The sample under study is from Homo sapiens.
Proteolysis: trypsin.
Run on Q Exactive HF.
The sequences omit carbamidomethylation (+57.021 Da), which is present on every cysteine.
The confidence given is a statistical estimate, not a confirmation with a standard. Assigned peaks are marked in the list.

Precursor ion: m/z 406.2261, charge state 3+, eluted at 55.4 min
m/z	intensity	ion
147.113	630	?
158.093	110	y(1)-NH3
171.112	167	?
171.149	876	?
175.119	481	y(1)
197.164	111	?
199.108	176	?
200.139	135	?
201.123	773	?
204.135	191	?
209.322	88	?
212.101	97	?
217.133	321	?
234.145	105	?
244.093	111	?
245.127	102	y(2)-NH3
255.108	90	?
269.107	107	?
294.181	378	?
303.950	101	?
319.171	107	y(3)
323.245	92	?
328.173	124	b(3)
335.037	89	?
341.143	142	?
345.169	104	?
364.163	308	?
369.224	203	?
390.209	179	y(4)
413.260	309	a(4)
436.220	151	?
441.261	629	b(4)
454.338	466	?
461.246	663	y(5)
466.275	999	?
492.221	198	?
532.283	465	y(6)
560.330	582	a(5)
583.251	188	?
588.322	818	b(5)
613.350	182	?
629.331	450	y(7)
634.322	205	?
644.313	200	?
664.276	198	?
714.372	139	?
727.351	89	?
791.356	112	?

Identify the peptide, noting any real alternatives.
RNGIFPAAAGSR
Probability: 90%

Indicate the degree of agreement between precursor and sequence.
The error is +7.6 ppm, given a calculated m/z of 406.2230.

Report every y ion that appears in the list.
y1, y3, y4, y5, y6 and y7.

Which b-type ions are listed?
b3, b4 and b5.

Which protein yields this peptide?
ADP-ribosylation factor-like protein 6-interacting protein 6 (ARL6IP6, Q8N6S5), residues 87 to 98.